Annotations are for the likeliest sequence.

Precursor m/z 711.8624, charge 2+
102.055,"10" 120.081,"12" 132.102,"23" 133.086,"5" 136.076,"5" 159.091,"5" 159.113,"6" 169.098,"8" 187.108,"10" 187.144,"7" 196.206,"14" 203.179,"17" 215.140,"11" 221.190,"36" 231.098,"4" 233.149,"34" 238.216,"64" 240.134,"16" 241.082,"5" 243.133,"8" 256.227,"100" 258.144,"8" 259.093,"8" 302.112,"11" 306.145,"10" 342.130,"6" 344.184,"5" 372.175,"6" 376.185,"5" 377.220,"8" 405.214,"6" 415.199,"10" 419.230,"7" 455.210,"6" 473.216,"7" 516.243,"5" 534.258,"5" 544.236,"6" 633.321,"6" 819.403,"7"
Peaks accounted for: 233.149 = y2, 132.102 = y1, 240.134 = b3-H2O, 120.081 = imm F, 215.140 = y2-H2O, 306.145 = internal SAF, 415.199 = internal IDW, 102.055 = imm E, 187.108 = b2, 258.144 = b3, 377.220 = a4, 169.098 = b2-H2O, 819.403 = b7, 473.216 = y4-H2O, 419.230 = internal SAFI, 633.321 = b6, 159.113 = a2, 372.175 = internal IEE, 405.214 = b4, 544.236 = internal DWIE, 376.185 = internal FID, 159.091 = imm W, 344.184 = y3-H2O
Assignment: VSAFIDWIEETI (confidence 99%)
Calculated mass: 1421.7078 Da
Intensity explained: 42%
Bonds covered: 7 of 11
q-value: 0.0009
Observed mass: 1421.710 Da
Peptide ends: one end was not made by the enzyme
Order taken from the database: V1-S2, I5-D6, I8-E10

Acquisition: Proteolysis: trypsin.